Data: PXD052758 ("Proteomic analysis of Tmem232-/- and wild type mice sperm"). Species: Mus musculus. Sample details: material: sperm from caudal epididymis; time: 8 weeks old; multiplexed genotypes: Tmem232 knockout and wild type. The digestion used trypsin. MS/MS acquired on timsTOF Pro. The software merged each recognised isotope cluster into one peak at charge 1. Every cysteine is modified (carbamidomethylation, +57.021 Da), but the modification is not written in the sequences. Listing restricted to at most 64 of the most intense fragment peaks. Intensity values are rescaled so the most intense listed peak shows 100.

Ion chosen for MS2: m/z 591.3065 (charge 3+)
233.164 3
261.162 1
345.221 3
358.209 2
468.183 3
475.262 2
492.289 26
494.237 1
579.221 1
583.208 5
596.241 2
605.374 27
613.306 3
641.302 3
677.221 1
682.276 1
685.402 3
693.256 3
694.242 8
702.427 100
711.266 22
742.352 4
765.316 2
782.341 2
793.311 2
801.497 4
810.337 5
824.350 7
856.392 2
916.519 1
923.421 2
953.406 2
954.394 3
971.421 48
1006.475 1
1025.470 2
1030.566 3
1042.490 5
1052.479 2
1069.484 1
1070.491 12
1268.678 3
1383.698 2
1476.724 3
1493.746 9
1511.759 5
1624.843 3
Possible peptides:
1. FIQDHTNDVPLFLGR | 99%
Chemical formula: C81H122N22O23
Precursor mass error: -4.3 ppm
Share of listed intensity explained: 80%
Source protein: Alpha-1-antitrypsin 1-6 (Serpina1f, Q9DCQ7)
Location: 391-405
Observed mass: 1770.898 Da
Specificity: one end was not made by the enzyme
Order taken from the database: L13-R15
Identified fragments: 702.427: y(6), 971.421: b(8), 605.374: y(5), 492.289: y(4), 1070.491: b(9), 1493.746: y(13)-H2O, 1511.759: y(13), 1042.490: a(9), 801.497: y(7), 742.352: b(6), 685.402: y(6)-NH3, 345.221: y(3), 954.394: b(8)-NH3, 613.306: a(5), 1030.566: y(9), 468.183: int. DHTN, 1624.843: y(14), 1268.678: y(11), 641.302: b(5), 233.164: a(2), 856.392: b(7), 358.209: int. PLF, 1383.698: y(12), 953.406: b(8)-H2O, 1052.479: b(9)-H2O, 475.262: y(4)-NH3, 261.162: b(2), 916.519: y(8), 494.237: int. IQDH